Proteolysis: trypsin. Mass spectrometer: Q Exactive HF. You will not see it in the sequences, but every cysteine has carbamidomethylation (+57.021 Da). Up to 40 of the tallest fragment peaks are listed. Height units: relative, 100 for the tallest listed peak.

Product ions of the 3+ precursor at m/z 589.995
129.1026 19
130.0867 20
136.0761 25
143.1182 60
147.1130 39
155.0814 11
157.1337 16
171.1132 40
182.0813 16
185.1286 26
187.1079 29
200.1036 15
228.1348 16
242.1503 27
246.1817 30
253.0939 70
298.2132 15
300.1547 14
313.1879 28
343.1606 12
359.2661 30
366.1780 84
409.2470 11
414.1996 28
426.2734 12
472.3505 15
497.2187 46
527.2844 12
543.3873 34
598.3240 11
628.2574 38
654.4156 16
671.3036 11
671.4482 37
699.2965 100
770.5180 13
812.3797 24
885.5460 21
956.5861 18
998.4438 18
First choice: DHIMMALADVQAILVK (confidence 99%)
Modifications: none
Monoisotopic mass: 1766.9423 Da
Neutral mass: 1766.963 Da
Order not fixed by the main ion series: D1-H2
Ions assigned:
ion	m/z
y1 +K	147.1130
y2 +V	246.1817
y3 +L	359.2661
y4 +I	472.3505
y5 +A	543.3873
y6 +Q	671.4482
y7 +V	770.5180
y8 +D	885.5460
y9 +A	956.5861
b2 +DH	253.0939
b3 +I	366.1780
b4 +M	497.2187
b5 +M	628.2574
b6 +A	699.2965
b7 +L	812.3797
b9 +AD	998.4438
y1-H2O	129.1026
y1-NH3	130.0867
y6-NH3	654.4156
a6	671.3036
internal AL-CO	157.1337
internal AL	185.1286
internal QA	200.1036
internal VQ	228.1348
internal AIL	298.2132
internal LAD	300.1547
internal QAI	313.1879
internal DVQ	343.1606
internal ADVQ	414.1996
internal QAIL	426.2734